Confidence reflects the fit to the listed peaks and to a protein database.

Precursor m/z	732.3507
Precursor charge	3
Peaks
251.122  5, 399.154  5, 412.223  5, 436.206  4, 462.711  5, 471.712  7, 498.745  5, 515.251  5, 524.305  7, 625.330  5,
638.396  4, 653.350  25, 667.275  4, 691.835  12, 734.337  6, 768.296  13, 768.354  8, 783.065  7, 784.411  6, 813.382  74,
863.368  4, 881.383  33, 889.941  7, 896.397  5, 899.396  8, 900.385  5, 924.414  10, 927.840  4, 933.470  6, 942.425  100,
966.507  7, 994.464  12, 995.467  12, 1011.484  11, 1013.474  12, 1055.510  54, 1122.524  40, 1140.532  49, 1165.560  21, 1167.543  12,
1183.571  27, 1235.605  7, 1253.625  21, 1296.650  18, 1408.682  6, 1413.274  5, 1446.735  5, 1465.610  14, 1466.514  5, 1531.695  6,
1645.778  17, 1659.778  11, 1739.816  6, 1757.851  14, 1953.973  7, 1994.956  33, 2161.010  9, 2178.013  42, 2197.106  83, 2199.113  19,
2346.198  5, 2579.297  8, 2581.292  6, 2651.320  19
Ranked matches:
1) EASEMHTLLQLEC[Carbamidomethyl]EK[hydroxyisobutyryl]YK | strong, 90%
Mods: carbamidomethylation on C13 and hydroxyisobutyrylation on K15 | Bonds covered: 9 of 16 | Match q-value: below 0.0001
Peak identities: 399.154 [b4-H2O] | 462.711 [y6-H2O²⁺] | 471.712 [y6²⁺] | 524.305 [y3] | 653.350 [y4] | 667.275 [int. C[Carbamidomethyl]EK[hydroxyisobutyryl]Y] | 691.835 [b12²⁺] | 768.296 [b7-H2O] | 813.382 [y5] | 881.383 [b8-H2O] | 889.941 [y13²⁺] | 899.396 [b8] | 924.414 [y6-H2O] | 942.425 [y6] | 994.464 [b9-H2O] | 995.467 [b9-H2O iso1] | 1055.510 [y7] | 1122.524 [b10-H2O] | 1140.532 [b10] | 1165.560 [y8-H2O] | 1183.571 [y8] | 1235.605 [b11-H2O] | 1253.625 [b11] | 1296.650 [y9] | 1994.956 [y15]

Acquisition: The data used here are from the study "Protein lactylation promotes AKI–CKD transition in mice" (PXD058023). Taxon: Mus musculus. Sample details: material: kidney. Digested with trypsin. The spectra were recorded on timsTOF Pro. Fragment m/z values are singly charged equivalents where a charge could be assigned, and as recorded otherwise.